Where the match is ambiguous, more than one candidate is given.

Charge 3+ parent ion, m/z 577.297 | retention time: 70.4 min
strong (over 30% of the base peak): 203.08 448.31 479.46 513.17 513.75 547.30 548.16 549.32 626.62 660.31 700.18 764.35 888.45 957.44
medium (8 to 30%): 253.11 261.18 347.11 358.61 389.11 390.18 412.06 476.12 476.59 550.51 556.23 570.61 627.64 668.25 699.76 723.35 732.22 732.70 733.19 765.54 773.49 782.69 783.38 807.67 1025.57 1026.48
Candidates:
- TTEM[Oxidation]LIHDLLAETAR (99%)
Modified residues: oxidation on M4
Matched intensity: 54%
Backbone bonds with an ion: 10 of 14
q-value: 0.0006
Precursor neutral mass: 1728.869 Da
Peaks accounted for:
y3: 347.11
y4: 476.12
y5: 547.30
y6: 660.31
y7: 773.49
y8: 888.45
y9: 1025.57
y9(2+): 513.17
y11(2+): 626.62
y12(2+): 700.18
y13(2+): 764.35
b2: 203.08
b8: 957.44
b8(2+): 479.46
y5 iso1: 548.16

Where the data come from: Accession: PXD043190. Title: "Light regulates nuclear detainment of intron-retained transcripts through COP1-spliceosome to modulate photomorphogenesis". The biological material was derived from Arabidopsis thaliana. Conditions of this sample: genotype: DCS6 overexpression (YFP tag); treatment: immunoprecipitation bait DCS6 (YFP tag). The peptides come from proteins digested with trypsin. Acquisition: HCD on Orbitrap Fusion. MS2 resolution: low (0.5 m/z tolerance).